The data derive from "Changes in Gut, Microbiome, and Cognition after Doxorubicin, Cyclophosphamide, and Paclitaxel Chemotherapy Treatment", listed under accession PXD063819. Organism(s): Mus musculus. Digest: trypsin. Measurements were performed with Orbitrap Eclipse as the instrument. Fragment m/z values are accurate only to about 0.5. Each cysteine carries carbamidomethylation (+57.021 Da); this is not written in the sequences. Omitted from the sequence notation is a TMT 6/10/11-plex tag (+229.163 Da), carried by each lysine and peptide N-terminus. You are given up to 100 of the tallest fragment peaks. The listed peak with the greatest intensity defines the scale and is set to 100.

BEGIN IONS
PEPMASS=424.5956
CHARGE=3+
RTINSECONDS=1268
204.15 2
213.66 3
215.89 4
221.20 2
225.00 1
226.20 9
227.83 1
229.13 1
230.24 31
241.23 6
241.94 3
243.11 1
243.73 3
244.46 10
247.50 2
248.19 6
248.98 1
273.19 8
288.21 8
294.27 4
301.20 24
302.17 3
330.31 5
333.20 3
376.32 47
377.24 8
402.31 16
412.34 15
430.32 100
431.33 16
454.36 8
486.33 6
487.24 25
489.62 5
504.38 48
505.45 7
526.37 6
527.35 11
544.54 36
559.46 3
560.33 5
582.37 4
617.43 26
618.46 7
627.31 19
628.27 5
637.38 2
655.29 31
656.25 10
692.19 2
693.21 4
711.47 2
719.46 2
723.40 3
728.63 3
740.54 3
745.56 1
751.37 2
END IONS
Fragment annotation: a1 = 273.19, b1 = 301.20, y1 = 376.32, y1 isotope = 377.24, a2 = 402.31, b2-H2O = 412.34, b2 = 430.32, b2 isotope = 431.33, y2 = 504.38, y2 isotope = 505.45, b3 = 527.35, y3 = 617.43, y3 isotope = 618.46, b4-H2O = 637.38, b4 = 655.29, b4 isotope = 656.25, y4 = 745.56
Peptide call: AEPQLQK (confidence 99%)
Mods: only the fixed ones
Formula: C51[13C]8H100N12[15N]2O16
Monoisotopic mass: 1270.7651 Da
Error: -0.1 ppm
Intensity explained: 60%
Backbone bonds with an ion: 6 of 6
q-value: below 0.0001
Measured neutral mass: 1270.765 Da